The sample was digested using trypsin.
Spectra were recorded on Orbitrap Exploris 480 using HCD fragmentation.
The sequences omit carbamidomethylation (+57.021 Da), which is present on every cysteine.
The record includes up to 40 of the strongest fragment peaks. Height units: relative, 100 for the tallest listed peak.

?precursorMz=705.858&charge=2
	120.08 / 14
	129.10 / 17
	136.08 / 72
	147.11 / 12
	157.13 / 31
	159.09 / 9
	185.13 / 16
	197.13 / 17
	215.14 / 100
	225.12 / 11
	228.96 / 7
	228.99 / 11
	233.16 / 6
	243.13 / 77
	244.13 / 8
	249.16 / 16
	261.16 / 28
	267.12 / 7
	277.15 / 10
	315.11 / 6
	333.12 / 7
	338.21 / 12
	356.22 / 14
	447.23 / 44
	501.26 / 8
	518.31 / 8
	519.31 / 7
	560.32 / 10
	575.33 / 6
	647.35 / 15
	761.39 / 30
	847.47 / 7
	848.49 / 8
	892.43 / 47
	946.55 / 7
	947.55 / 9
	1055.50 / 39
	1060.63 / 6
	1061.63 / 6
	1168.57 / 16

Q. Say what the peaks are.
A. 147.11 -> y1 +K | 261.16 -> y2 +N | 447.23 -> y3 +W | 560.32 -> y4 +I | 647.35 -> y5 +S | 761.39 -> y6 +N | 1055.50 -> y8 +FM(+15.99) | 1168.57 -> y9 +L | 243.13 -> b2 +EL | 356.22 -> b3 +L | 129.10 -> y1-18 | 225.12 -> b2-18 | 338.21 -> b3-18 | 215.14 -> a2 | 120.08 -> F immonium | 159.09 -> W immonium

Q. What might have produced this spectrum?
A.
1. ELLFM(+15.99)NSIWNK (99%)